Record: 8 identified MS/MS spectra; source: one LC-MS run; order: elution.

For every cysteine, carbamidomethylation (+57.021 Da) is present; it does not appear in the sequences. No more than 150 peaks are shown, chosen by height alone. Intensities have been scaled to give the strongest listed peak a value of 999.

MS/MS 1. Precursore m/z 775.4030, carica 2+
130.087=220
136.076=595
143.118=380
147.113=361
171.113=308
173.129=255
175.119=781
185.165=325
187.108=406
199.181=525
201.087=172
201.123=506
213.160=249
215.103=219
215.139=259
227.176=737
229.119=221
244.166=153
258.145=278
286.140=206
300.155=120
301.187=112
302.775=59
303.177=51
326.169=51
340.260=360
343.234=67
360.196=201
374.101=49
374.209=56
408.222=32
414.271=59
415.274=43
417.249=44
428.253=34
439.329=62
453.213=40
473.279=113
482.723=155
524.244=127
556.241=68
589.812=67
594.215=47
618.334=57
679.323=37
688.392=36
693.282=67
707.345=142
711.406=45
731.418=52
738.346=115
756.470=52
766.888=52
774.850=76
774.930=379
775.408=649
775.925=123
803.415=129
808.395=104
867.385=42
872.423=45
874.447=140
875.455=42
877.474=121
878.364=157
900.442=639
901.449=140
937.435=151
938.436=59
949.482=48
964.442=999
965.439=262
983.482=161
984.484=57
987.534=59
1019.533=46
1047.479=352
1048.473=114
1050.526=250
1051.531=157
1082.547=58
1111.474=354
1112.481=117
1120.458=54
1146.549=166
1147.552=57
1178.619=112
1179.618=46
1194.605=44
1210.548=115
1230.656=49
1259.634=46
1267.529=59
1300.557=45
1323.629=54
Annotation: 964.442 (y8), 175.119 (y1), 227.176 (b2), 775.408 (precursor++), 900.442 (y8-CH4SO), 199.181 (a2), 340.260 (b3), 1111.474 (y9), 1047.479 (y9-CH4SO), 965.439 (y8 M+1), 360.196 (LVM[+15.9949] internal), 1146.549 (y10-CH4SO), 482.723 (y8++), 901.449 (y8-CH4SO M+1), 524.244 (y9-CH4SO++), 1112.481 (y9 M+1), 1210.548 (y10), 738.346 (y6), 1048.473 (y9-CH4SO M+1), 473.279 (ILVM[+15.9949] internal), 556.241 (y9++), 439.329 (b4), 1147.552 (y10-CH4SO M+1), 1323.629 (y11), 766.888 (precursor-NH3++), 1259.634 (y11-CH4SO), 417.249 (y3), 867.385 (y7)
Peptide: LILVM[+15.9949]PESM[+15.9949]SLER
Est. probability: 0.99
Also possible: none close

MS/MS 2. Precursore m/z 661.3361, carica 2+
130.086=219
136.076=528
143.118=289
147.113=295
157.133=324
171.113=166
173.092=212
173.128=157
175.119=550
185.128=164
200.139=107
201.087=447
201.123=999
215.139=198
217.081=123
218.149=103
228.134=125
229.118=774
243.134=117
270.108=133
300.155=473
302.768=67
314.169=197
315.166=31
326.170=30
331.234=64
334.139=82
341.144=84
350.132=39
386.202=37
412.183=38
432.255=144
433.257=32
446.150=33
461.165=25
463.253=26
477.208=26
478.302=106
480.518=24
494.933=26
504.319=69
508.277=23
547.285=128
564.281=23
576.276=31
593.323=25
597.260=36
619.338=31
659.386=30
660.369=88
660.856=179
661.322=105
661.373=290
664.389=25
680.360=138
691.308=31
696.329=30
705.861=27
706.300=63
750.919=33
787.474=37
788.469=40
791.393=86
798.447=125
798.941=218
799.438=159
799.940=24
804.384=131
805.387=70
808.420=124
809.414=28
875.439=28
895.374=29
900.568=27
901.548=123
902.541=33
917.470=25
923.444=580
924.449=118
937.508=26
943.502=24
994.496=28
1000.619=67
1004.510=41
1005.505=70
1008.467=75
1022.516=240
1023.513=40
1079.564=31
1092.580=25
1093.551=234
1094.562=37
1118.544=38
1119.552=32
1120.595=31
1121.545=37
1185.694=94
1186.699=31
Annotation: 201.123 (a2), 229.118 (b2), 923.444 (y8), 300.155 (b3), 157.133 (LA-CO internal), 147.113 (y1), 143.118 (AV-CO internal), 1022.516 (y9), 1093.551 (y10), 130.086 (y1-NH3), 171.113 (AV internal), 185.128 (LA internal), 680.360 (y6), 808.420 (y7), 924.449 (y8 M+1), 200.139 (y2-H2O), 478.302 (y4), 218.149 (y2), 791.393 (y7-NH3), 331.234 (y3), 1004.510 (y9-H2O), 1023.513 (y9 M+1), 350.132 (SDF internal), 1094.562 (y10 M+1), 446.150 (DQSD internal), 593.323 (y5)
Peptide: DLAVDQSDFLAK
Est. probability: 0.99
Also possible: none close

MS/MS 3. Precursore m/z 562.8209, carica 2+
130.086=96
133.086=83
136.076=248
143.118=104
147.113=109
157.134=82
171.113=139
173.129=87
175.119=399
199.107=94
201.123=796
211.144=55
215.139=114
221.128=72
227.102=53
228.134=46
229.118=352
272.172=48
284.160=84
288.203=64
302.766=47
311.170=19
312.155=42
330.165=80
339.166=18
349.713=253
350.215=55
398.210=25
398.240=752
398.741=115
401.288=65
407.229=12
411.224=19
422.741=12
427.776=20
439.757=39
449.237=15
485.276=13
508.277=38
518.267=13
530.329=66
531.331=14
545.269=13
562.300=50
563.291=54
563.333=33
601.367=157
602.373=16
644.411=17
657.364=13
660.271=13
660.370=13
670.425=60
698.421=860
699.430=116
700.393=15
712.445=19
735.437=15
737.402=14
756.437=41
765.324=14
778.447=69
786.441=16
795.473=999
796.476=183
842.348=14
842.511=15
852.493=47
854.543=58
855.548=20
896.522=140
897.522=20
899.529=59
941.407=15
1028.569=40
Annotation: 795.473 (y7), 698.421 (y6), 201.123 (a2), 398.240 (y7++), 175.119 (y1), 229.118 (b2), 349.713 (y6++), 796.476 (y7 M+1), 601.367 (y5), 896.522 (y8), 171.113 (TP-CO internal), 699.430 (y6 M+1), 398.741 (y7++ M+1), 215.139 (LT internal), 199.107 (TP internal), 330.165 (b3), 778.447 (y7-NH3), 530.329 (y4), 401.288 (y3), 288.203 (y2), 350.215 (y6++ M+1), 312.155 (b3-H2O), 439.757 (y8-H2O++), 508.277 (PPAEI internal), 897.522 (y8 M+1), 411.224 (PAEI internal), 602.373 (y5 M+1), 531.331 (y4 M+1)
Peptide: DLTPPAEILR
Est. probability: 0.99
Also possible: none close

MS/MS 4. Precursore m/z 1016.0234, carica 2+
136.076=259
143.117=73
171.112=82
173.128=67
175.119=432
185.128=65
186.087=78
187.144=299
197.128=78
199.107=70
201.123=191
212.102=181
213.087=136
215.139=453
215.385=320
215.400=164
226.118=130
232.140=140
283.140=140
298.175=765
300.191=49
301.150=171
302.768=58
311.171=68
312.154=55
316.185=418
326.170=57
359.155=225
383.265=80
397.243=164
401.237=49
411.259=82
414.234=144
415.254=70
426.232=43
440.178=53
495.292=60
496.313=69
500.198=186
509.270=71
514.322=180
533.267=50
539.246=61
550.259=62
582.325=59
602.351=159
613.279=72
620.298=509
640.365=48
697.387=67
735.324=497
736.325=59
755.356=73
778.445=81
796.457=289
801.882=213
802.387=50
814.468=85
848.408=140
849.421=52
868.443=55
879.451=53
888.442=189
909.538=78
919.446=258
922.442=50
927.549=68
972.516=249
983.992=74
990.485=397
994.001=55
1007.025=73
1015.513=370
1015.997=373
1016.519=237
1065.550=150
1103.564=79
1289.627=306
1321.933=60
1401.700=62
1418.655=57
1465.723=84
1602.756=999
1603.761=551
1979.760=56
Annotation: 1602.756 (y16), 298.175 (b3-H2O), 1603.761 (y16 M+1), 620.298 (y6), 735.324 (y7), 215.139 (b2), 175.119 (y1), 316.185 (b3), 990.485 (y10), 1289.627 (y13), 187.144 (a2), 919.446 (y9), 359.155 (TEAG internal), 801.882 (y16++), 500.198 (PSEGE internal), 232.140 (y2), 848.408 (y8), 411.259 (b4-H2O), 1103.564 (y11), 197.128 (b2-H2O), 613.279 (PSEGEI internal), 185.128 (IA internal), 736.325 (y7 M+1), 802.387 (y16++ M+1), 533.267 (y5)
Peptide: TLTIPSEGEIAAIDSTEAGR
Est. probability: 0.90
Also possible: none close

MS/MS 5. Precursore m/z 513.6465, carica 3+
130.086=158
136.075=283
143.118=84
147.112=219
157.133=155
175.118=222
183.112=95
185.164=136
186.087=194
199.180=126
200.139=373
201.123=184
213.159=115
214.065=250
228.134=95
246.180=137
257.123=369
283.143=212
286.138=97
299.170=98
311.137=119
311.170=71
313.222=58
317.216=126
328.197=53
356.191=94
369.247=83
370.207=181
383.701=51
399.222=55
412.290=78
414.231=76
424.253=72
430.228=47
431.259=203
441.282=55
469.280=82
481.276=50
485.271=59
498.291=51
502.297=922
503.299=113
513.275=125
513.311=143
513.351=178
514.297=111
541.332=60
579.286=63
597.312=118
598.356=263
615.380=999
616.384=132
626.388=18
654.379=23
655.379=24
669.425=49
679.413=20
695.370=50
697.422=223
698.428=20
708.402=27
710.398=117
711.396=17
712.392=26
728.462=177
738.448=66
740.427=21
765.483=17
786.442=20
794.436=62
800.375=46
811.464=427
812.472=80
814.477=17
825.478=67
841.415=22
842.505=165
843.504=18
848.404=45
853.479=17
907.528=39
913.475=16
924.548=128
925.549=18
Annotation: 615.380 (y6), 502.297 (y5), 811.464 (b8), 200.139 (b2), 257.123 (ANA internal), 598.356 (b6), 697.422 (b7), 147.112 (y1), 431.259 (y4), 186.087 (AN internal), 370.207 (LANA internal), 728.462 (y7), 842.505 (y8), 130.086 (y1-NH3), 246.180 (y2), 185.164 (LV-CO internal), 616.384 (y6 M+1), 924.548 (b9), 317.216 (y3), 213.159 (LV internal), 503.299 (y5 M+1), 299.170 (LAN internal), 286.138 (VEG internal), 183.112 (b2-NH3), 228.134 (NI internal), 356.191 (ANAV internal), 812.472 (b8 M+1), 412.290 (b4), 414.231 (y4-NH3), 825.478 (y8-NH3), 794.436 (b8-NH3), 541.332 (b5), 485.271 (y5-NH3), 313.222 (b3), 399.222 (LVEG internal), 669.425 (a7), 907.528 (b9-NH3), 698.428 (b7 M+1), 679.413 (b7-H2O), 925.549 (b9 M+1), 843.504 (y8 M+1)
Peptide: AKLVEGVNILANAVK
Est. probability: 0.99
Also possible: none close

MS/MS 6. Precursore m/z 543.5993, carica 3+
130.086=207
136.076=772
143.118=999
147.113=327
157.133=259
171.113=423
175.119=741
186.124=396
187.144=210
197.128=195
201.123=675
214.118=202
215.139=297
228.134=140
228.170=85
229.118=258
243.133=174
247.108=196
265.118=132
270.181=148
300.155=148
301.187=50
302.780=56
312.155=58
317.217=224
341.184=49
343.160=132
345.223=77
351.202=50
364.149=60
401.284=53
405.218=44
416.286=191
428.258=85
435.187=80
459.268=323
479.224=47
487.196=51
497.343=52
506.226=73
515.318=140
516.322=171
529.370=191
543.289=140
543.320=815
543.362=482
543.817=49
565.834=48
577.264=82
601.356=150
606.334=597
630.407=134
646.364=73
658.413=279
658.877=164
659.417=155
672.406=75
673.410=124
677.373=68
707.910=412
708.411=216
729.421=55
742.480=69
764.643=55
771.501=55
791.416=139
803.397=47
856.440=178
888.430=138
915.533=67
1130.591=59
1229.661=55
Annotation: 136.076 (Y immonium), 175.119 (y1), 606.334 (y5), 459.268 (y4), 791.416 (y7), 888.430 (y8-NH3), 577.264 (b6), 435.187 (b4), 345.223 (y3), 506.226 (b5), 677.373 (y6), 364.149 (AYE internal)
Peptide: AAYEAAFNNAFNAVR
Est. probability: 0.99
Also possible: none close

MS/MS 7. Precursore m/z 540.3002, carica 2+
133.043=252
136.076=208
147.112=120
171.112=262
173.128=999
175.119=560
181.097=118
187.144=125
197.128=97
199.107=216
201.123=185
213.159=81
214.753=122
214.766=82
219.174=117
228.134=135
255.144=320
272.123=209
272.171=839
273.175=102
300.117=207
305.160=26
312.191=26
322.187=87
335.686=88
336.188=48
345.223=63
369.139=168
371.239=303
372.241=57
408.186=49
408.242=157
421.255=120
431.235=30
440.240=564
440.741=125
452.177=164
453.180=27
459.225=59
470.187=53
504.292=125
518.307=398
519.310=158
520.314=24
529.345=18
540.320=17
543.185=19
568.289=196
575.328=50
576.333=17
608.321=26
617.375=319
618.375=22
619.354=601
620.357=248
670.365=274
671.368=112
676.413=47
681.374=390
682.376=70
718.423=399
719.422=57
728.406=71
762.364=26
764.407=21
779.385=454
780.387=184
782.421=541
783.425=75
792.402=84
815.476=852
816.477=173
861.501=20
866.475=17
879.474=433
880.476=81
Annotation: 173.128 (a2), 815.476 (y7-CH4SO), 440.240 (y7++), 175.119 (y1), 782.421 (y6), 879.474 (y7), 718.423 (y6-CH4SO), 681.374 (y5), 617.375 (y5-CH4SO), 568.289 (y4), 201.123 (b2), 816.477 (y7-CH4SO M+1), 408.242 (y7-CH4SO++), 440.741 (y7++ M+1), 504.292 (y4-CH4SO), 421.255 (y3), 322.187 (y2), 880.476 (y7 M+1), 783.425 (y6 M+1), 682.376 (y5 M+1), 459.225 (PTLM[+15.9949] internal), 719.422 (y6-CH4SO M+1), 431.235 (y7-H2O++), 305.160 (y2-NH3), 312.191 (IPT internal), 618.375 (y5-CH4SO M+1), 764.407 (y6-H2O)
Peptide: SIPTLM[+15.9949]VFR
Est. probability: 0.99
Also possible: none close

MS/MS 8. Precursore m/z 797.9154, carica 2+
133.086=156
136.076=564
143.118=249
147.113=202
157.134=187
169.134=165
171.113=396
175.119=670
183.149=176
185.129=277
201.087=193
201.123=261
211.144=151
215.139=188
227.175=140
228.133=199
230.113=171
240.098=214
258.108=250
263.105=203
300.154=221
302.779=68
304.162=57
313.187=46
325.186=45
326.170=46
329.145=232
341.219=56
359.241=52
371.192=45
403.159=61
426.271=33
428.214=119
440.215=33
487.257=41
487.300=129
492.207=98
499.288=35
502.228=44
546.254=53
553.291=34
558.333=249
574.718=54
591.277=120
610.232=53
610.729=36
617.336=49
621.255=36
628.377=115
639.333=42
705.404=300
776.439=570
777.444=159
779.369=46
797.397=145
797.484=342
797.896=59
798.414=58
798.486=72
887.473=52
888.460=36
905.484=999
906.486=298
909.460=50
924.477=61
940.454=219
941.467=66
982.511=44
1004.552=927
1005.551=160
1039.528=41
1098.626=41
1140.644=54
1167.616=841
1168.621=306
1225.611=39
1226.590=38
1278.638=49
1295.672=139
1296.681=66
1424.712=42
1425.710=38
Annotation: 905.484 (y8), 1004.552 (y9), 1167.616 (y10), 175.119 (y1), 776.439 (y7), 136.076 (Y immonium), 171.113 (b2), 1168.621 (y10 M+1), 705.404 (y6), 906.486 (y8 M+1), 185.129 (LA internal), 258.108 (EQ internal), 558.333 (y5), 143.118 (a2), 329.145 (AEQ internal), 300.154 (b3), 240.098 (EQ-H2O internal), 201.087 (AE internal), 157.134 (LA-CO internal), 230.113 (EQ-CO internal), 1005.551 (y9 M+1), 777.444 (y7 M+1), 1295.672 (y11), 487.300 (y4), 591.277 (b5), 428.214 (b4), 492.207 (AEQY internal), 1296.681 (y11 M+1), 887.473 (y8-H2O), 359.241 (y3), 1278.638 (y11-NH3), 313.187 (AQL internal), 639.333 (y11-H2O++), 1424.712 (y12), 1425.710 (y12 M+1), 888.460 (y8-NH3)
Peptide: VAEQYVEAFAQLAR
Est. probability: 0.99
Also possible: none close

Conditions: Proteins were proteolysed with trypsin. Spectra from Q Exactive.